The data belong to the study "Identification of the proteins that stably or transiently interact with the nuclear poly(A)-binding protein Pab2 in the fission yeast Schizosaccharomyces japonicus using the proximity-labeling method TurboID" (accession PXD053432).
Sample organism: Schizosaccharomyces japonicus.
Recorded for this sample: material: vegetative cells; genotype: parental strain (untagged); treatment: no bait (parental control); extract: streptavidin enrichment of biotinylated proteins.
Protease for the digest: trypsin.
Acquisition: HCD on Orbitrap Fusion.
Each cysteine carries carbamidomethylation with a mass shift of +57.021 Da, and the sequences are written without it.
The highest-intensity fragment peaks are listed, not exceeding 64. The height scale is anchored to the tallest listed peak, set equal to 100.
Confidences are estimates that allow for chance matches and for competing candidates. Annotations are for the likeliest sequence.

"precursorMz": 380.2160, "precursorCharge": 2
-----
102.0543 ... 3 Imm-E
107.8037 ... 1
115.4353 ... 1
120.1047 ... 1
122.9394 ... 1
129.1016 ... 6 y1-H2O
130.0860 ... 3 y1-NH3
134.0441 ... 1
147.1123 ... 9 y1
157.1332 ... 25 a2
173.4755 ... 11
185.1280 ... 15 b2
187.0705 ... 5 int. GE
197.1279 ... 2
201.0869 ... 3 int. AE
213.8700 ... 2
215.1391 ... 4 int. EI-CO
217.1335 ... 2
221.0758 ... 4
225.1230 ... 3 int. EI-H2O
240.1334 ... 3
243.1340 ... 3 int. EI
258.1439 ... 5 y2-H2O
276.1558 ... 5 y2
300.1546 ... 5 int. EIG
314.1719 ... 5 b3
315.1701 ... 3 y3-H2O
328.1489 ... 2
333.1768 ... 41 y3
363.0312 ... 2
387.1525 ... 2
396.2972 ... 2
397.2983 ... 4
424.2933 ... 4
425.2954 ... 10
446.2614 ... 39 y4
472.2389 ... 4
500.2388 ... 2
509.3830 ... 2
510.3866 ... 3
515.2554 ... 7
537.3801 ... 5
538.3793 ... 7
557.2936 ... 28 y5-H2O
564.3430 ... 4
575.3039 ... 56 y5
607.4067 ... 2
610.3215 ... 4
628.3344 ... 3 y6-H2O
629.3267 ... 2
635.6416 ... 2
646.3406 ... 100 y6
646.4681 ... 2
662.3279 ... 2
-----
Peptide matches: {"LAEIGEK": "99%"}
Mods: none | Elemental formula: C33H58N8O12 | Calculated mass: 758.4174 Da | Matched intensity: 78% | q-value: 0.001 | Taxon: Schizosaccharomyces japonicus | Residues whose order the peaks leave open: none